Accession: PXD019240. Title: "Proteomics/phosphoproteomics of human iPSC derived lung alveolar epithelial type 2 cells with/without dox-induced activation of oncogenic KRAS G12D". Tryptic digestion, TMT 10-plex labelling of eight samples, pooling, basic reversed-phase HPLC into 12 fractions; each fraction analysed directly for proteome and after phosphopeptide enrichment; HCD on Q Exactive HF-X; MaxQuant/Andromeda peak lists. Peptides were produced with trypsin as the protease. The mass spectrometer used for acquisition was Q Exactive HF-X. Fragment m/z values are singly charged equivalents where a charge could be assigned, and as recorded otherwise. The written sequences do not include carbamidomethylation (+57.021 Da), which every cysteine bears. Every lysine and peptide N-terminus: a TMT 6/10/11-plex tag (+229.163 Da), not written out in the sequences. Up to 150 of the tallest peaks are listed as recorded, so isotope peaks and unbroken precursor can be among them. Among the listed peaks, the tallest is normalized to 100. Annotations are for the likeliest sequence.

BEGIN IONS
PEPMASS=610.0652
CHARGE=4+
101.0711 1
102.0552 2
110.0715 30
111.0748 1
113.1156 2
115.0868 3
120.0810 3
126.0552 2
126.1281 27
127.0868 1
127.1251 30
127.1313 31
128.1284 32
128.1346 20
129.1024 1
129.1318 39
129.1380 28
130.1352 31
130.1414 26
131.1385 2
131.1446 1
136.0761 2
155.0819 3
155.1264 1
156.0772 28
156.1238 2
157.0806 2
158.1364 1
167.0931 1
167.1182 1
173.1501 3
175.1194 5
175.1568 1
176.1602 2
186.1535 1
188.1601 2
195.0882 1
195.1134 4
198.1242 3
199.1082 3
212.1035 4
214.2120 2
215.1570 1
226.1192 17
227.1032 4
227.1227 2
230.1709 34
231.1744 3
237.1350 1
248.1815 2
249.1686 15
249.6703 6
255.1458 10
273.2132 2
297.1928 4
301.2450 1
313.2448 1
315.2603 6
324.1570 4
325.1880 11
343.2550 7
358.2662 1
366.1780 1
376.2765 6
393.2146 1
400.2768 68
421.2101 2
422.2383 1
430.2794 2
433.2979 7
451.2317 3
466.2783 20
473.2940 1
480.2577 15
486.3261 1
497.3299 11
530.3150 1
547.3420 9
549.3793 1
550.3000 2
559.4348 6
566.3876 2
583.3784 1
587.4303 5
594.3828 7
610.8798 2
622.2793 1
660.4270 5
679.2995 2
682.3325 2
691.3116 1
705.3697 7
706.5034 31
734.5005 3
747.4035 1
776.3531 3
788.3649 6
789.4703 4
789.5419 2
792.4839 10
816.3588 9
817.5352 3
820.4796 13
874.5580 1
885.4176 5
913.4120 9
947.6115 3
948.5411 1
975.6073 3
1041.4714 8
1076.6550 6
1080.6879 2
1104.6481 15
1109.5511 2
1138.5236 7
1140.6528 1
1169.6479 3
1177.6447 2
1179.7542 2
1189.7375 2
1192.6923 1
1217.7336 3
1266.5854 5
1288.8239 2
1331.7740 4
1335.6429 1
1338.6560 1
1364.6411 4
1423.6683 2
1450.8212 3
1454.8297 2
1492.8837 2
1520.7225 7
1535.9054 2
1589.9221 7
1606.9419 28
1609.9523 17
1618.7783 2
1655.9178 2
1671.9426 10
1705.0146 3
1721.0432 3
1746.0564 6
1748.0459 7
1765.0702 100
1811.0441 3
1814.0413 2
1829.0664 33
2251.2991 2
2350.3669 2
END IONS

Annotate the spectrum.
156.0772 -> y1, 255.1458 -> y2, 480.2577 -> y4, 705.3697 -> y6, 1423.6683 -> y13, 1520.7225 -> y14, 343.2550 -> b1, 400.2768 -> b2, 497.3299 -> b3, 594.3828 -> b4, 820.4796 -> b6, 237.1350 -> y2-H2O, 366.1780 -> y3-NH3, 315.2603 -> a1, 566.3876 -> a4, 792.4839 -> a6, 212.1035 -> internal PGG, 324.1570 -> internal PPE, 325.1880 -> internal PQV, 421.2101 -> internal PPPE, 422.2383 -> internal PPGGL, 451.2317 -> internal PQPQ, 550.3000 -> internal PQPQV, 622.2793 -> internal PGGLCH, 101.0711 -> immonium Q, 102.0552 -> immonium E, 110.0715 -> immonium H, 230.1709 -> tag ion, 126.1281 -> reporter, 127.1251 -> reporter, 127.1313 -> reporter, 128.1284 -> reporter, 128.1346 -> reporter, 129.1318 -> reporter, 129.1380 -> reporter, 130.1352 -> reporter, 130.1414 -> reporter, 131.1385 -> reporter, 131.1446 -> reporter, 111.0748 -> immonium H isotope, 157.0806 -> y1 isotope, 231.1744 -> tag ion isotope

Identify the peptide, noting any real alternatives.
1) LGPPPEPPGGLCHGHPQPQVH, high

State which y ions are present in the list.
y1, y2, y4, y6, y13 and y14.